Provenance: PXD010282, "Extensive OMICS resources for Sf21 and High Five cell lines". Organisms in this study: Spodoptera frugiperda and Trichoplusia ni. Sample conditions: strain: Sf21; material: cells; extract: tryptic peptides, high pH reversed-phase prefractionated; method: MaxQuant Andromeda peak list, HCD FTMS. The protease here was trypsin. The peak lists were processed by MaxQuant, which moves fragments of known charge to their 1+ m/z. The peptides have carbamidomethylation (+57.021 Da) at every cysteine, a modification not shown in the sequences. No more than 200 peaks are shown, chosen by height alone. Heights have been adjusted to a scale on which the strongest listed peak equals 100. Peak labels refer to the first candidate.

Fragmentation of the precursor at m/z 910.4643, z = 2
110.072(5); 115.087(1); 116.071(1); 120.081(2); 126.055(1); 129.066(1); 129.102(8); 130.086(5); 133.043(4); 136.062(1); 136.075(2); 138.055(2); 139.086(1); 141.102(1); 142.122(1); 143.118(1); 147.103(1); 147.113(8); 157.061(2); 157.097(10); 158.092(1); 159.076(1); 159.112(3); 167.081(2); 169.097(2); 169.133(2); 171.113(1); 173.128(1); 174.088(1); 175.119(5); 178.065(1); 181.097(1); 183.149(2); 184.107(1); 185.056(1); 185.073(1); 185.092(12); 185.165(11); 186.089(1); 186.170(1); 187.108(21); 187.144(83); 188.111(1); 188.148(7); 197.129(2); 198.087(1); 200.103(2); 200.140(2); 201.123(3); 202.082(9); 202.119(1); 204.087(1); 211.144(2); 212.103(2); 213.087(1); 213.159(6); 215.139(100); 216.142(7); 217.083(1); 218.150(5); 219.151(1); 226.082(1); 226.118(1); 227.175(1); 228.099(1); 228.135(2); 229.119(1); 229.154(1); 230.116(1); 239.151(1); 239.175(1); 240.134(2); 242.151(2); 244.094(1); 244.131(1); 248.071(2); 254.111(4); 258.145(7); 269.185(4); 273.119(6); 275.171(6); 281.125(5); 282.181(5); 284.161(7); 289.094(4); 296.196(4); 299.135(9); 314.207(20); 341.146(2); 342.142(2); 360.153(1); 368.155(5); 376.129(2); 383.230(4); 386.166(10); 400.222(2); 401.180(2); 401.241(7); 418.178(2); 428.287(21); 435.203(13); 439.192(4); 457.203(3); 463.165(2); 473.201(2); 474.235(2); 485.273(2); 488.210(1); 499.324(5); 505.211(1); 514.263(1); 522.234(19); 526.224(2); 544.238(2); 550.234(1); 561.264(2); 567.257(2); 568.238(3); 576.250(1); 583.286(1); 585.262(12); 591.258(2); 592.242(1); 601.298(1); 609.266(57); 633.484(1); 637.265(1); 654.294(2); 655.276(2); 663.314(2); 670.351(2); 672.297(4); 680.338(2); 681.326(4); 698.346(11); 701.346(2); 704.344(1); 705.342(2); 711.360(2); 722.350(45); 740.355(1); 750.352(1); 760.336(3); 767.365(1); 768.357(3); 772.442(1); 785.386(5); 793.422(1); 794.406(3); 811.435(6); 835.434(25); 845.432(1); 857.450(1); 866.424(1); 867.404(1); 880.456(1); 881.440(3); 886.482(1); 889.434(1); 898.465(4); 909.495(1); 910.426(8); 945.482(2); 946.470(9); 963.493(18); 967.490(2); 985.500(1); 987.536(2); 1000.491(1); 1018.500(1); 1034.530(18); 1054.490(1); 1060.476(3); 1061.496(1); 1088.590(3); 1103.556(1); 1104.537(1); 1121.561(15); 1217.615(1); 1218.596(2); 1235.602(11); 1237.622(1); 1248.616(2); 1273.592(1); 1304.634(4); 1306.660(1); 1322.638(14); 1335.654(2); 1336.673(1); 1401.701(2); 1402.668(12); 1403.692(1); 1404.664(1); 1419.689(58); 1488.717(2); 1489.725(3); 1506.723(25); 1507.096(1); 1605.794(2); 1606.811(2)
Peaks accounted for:
mz,ion
129.102,y1-H2O
130.086,y1-NH3
133.043,immonium C(cam)
147.113,y1
157.097,internal SP-CO
159.076,internal SA
159.112,internal VS-CO
167.081,internal SP-H2O
169.097,internal VS-H2O
173.128,internal IS-CO
174.088,internal SN-CO
185.092,internal SP
185.165,internal LV-CO
186.170,internal LV-CO 13C
187.108,internal VS
187.144,a2
188.111,internal VS 13C
188.148,a2 13C
197.129,b2-H2O
200.103,internal AQ
201.123,internal IS
202.082,internal SN
213.159,internal LV
215.139,b2
216.142,b2 13C
227.175,internal II
242.151,internal QI
248.071,internal SC
258.145,y2-NH3
273.119,internal NSA
275.171,y2
281.125,internal PSN-H2O
284.161,internal VSP
289.094,internal CQ
296.196,b3-H2O
299.135,internal PSN
314.207,b3
360.153,internal SNSA
376.129,internal SCQ
383.230,b4-H2O
386.166,internal SPSN
400.222,internal SAQI
401.180,internal NSAQ
401.241,b4
418.178,y3-NH3
435.203,y3
457.203,internal PSNSA
505.211,y4-NH3
522.234,y4
585.262,internal PSNSAQ
591.258,y5-H2O
592.242,y5-NH3
609.266,y5
701.346,y13-H2O++
704.344,y6-H2O
722.350,y6
835.434,y7
945.482,y8-H2O
946.470,y8-NH3
963.493,y8
967.490,b10-H2O
985.500,b10
1034.530,y9
1103.556,y10-H2O
1104.537,y10-NH3
1121.561,y10
1235.602,y11
1304.634,y12-H2O
1322.638,y12
1402.668,y13-NH3
1419.689,y13
1488.717,y14-H2O
1489.725,y14-H2O 13C
1506.723,y14
1605.794,y15
Peptide call: TLVSPSNSAQIISSCQK (prob. 99%)
Mods: only the fixed ones
Calculated mass: 1818.9146 Da
Intensity explained: 76%